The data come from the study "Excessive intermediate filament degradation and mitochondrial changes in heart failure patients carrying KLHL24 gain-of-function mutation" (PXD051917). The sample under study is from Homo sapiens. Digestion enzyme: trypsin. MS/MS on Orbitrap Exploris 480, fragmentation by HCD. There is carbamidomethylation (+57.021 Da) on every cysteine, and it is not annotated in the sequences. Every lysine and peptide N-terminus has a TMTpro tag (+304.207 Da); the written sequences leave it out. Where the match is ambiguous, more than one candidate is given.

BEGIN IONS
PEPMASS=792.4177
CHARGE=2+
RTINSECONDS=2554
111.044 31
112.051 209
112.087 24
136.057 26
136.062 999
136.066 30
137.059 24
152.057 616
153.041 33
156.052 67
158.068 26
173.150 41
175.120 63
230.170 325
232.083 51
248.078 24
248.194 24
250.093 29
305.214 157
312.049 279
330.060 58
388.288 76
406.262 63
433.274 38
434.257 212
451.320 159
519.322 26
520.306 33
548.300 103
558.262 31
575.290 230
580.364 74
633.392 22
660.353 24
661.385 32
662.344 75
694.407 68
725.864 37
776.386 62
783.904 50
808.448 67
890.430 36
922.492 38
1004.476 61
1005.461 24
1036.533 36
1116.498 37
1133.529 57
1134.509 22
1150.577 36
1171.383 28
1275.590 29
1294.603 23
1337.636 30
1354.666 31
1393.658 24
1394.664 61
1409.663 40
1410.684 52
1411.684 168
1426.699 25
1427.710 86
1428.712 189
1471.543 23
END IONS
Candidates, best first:
  ENNNNNEK | near certain, 99%
Modified residues: only the fixed ones
Chemical formula: C52[13C]14H108N16[15N]4O24
Precursor error: +0.8 ppm
Intensity explained: 24%
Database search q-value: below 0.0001
From protein: Coilin (COIL, P38432)
Protein positions: 137-144
Precursor neutral mass: 1582.821 Da
Peak annotations: {"b1": 434.26, "y1": 451.32, "whole tag": 305.21, "b2": 548.30, "b3": 662.34, "y2": 580.36, "y3": 694.41, "y4": 808.45, "a1": 406.26, "b4": 776.39, "b6": 1004.48, "precursor-NH3++": 783.90, "y5": 922.49, "b7-NH3": 1116.50, "y6": 1036.53, "y7": 1150.58, "b5": 890.43, "a2": 520.31}